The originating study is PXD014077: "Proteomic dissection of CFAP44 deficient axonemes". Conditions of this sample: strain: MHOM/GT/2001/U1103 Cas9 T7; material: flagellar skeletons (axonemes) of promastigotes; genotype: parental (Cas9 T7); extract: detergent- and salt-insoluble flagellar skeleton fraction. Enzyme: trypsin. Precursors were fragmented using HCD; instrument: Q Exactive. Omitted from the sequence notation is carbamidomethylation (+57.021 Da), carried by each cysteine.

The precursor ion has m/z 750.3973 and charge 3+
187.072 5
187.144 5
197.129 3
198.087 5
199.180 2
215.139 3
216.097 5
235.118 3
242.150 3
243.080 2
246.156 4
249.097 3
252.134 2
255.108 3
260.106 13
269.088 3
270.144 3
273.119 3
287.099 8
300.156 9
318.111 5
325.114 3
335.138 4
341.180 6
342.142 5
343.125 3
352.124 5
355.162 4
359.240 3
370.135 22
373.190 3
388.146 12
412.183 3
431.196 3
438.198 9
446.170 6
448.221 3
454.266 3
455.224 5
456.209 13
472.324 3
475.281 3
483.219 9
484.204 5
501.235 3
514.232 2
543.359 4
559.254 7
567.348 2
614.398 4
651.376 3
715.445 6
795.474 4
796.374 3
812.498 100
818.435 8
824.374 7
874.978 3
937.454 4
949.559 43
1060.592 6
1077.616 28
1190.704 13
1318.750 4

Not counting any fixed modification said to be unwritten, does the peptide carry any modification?
Modifications to report: none.

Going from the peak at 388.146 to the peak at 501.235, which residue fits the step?
The distance between the peaks is 113.089, which fits the residue mass of leucine or isoleucine (L/I), 113.084.

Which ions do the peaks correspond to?
246.156 is y2 +AR; 359.240 is y3 +I; 472.324 is y4 +L; 543.359 is y5 +A; 614.398 is y6 +A; 715.445 is y7 +T; 812.498 is y8 +P; 949.559 is y9 +H; 475.281 is y9 2+; 1077.616 is y10 +Q; 1190.704 is y11 +I; 1318.750 is y12 +Q; 818.435 is y15 2+ +GEM; 874.978 is y16 2+ +L; 287.099 is b3 +DGN; 388.146 is b4 +T; 501.235 is b5 +L; 795.474 is y8-NH3; 1060.592 is y10-NH3; 269.088 is b3-H2O; 370.135 is b4-H2O; 483.219 is b5-H2O; 484.204 is b5-NH3; 937.454 is b18-NH3 2+; 187.072 is int(GE); 187.144 is int(TL-CO); 197.129 is int(TL-H2O); 198.087 is int(NT-H2O); 215.139 is int(TL); 216.097 is int(NT); 235.118 is int(HP); 242.150 is int(QI); 252.134 is int(PTA-H2O); 255.108 is int(GNT-H2O); 260.106 is int(MQ); 270.144 is int(PTA); 273.119 is int(GNT); 300.156 is int(LGE); 318.111 is int(GEM); 341.180 is int(PTAA); 373.190 is int(MQI); 431.196 is int(LGEM); 446.170 is int(GEMQ); 454.266 is int(PTAAL); 567.348 is int(PTAALI)

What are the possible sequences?
DGNTLLGEMQIQHPTAALIAR
ID confidence: 0.99

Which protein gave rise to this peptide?
Chaperonin TCP20 (LMXM_13_1660, E9APJ0), residues 59 to 79.

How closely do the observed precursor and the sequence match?
From the calculated m/z, 750.3951, an error of +3.0 ppm follows.